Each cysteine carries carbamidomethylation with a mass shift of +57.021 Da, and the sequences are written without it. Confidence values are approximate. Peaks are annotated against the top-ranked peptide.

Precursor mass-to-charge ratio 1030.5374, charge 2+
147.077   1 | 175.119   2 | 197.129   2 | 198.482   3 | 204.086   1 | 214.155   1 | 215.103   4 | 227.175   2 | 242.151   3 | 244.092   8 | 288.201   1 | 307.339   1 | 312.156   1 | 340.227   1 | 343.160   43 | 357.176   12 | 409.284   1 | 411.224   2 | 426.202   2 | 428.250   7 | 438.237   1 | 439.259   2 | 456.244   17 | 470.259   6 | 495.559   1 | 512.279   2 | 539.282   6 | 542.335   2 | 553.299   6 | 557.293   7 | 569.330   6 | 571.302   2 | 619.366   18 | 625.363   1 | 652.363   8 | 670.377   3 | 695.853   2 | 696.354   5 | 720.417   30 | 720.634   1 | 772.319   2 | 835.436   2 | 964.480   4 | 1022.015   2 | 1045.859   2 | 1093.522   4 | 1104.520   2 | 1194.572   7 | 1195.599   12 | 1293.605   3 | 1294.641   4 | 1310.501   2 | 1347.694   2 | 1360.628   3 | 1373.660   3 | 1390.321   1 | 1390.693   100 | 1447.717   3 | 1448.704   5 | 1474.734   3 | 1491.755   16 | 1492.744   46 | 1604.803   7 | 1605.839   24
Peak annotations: 175.119 y1, 197.129 int PV, 214.155 int QI-CO, 215.103 b2, 227.175 int IL, 242.151 int QI, 244.092 int DQ, 288.201 y2, 343.160 b3, 357.176 int DQI, 428.250 a4, 438.237 b4-H2O, 456.244 b4, 470.259 int DQIL, 569.330 b5, 619.366 y5, 652.363 b6-H2O, 670.377 b6, 695.853 y12^2, 720.417 y6, 835.436 y7, 964.480 y8, 1022.015 precursor-NH3^2, 1093.522 y9, 1194.572 y10, 1373.660 y12-NH3, 1390.693 y12, 1474.734 y13-NH3, 1491.755 y13, 1604.803 y14
ID: VDQILTPVTEEDTPPHLR (confidence 0.99)
Modifications: none; Error: +0.8 ppm; Bond coverage: 13 of 17; Species: Sordaria macrospora; Measured neutral mass: 2059.060 Da; Residues whose order the peaks leave open: V1-D2, P7-V8, P14-H16

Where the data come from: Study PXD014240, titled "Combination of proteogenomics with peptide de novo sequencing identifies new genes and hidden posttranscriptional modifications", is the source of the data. Species of origin: Sordaria macrospora. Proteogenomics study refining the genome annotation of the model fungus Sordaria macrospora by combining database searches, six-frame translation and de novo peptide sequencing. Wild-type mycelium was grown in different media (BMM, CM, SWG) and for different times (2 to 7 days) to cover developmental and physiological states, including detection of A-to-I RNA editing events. Experimental condition: strain: R19027 (wild type); genotype: wild type; genome: PRJNA391581; material: mycelium; time: 7 days; medium: BMM liquid medium; method: trypsin digestion, pH 8. Proteolysis was carried out with trypsin.